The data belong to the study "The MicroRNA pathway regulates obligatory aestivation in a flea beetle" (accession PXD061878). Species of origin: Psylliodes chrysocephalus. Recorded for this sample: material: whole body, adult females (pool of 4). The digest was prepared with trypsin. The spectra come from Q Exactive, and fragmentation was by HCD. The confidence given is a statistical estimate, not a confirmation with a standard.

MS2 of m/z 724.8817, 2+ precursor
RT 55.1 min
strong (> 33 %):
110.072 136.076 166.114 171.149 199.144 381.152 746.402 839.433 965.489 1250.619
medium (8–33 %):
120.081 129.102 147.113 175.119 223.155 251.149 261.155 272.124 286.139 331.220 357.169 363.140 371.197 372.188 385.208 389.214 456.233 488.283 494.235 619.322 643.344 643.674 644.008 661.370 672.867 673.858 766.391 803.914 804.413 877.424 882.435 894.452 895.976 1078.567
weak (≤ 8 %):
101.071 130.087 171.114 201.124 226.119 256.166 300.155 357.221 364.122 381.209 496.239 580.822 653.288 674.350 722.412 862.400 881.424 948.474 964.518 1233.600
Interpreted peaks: 147.113 = y1, 261.155 = y2, 389.214 = y3, 488.283 = y4, 619.322 = y5, 766.391 = y6, 894.452 = y7, 965.489 = y8, 1078.567 = y9, 1250.619 = y11, 199.144 = b2, 256.166 = b3, 371.197 = b4, 129.102 = y1-H2O, 130.087 = y1-NH3, 372.188 = y3-NH3, 877.424 = y7-NH3, 1233.600 = y11-NH3, 171.149 = a2, 272.124 = internal VGD, 286.139 = internal GDL, 300.155 = internal DLA, 385.208 = internal VGDL, 101.071 = Q immonium, 120.081 = F immonium
Call: VVGDLAQFMVQNK 0.99
PTMs: none
Molecular formula: C64H105N17O19S
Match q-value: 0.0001
Neutral mass: 1447.749 Da
Residues whose order the peaks leave open: none